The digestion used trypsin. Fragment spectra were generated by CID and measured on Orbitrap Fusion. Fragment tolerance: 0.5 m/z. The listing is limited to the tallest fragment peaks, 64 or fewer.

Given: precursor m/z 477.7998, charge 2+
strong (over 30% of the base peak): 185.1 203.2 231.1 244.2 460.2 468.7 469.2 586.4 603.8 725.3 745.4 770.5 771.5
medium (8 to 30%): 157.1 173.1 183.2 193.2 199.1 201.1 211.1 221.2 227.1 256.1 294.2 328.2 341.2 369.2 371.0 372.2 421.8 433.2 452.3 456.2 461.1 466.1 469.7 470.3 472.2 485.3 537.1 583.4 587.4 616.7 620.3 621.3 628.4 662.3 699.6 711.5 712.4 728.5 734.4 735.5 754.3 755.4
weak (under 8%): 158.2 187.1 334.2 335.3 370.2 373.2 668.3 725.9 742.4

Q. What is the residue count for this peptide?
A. The peptide is 9 residues long.

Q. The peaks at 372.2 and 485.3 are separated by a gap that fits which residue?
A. Peak-to-peak difference 113.1; matches leucine or isoleucine (L/I), residue mass 113.1.

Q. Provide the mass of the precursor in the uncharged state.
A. 953.585 Da, from (m/z − 1.00728) × 2.

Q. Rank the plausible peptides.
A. LAALTLQPK, 99%

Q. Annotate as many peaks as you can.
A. a2 = 157.1 | b2 = 185.1 | y2-NH3 = 227.1 | y2 = 244.2 | b3 = 256.1 | b4 = 369.2 | b4 iso1 = 370.2 | y3 = 372.2 | y3 iso1 = 373.2 | b5-H2O = 452.3 | precursor-H2O^2+ = 468.7 | y4 = 485.3 | b6 = 583.4 | y5 = 586.4 | y5 iso1 = 587.4 | y6 = 699.6 | b7 = 711.5 | b7 iso1 = 712.4 | y7 = 770.5 | y7 iso1 = 771.5

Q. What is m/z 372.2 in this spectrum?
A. The peak at m/z 372.2 belongs to y3, i.e. the last 3 residues (QPK), charge 1+.

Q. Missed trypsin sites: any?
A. Zero missed sites.

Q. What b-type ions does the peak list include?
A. b2, b3, b4, b6 and b7.

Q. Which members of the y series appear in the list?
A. y2, y3, y4, y5, y6 and y7.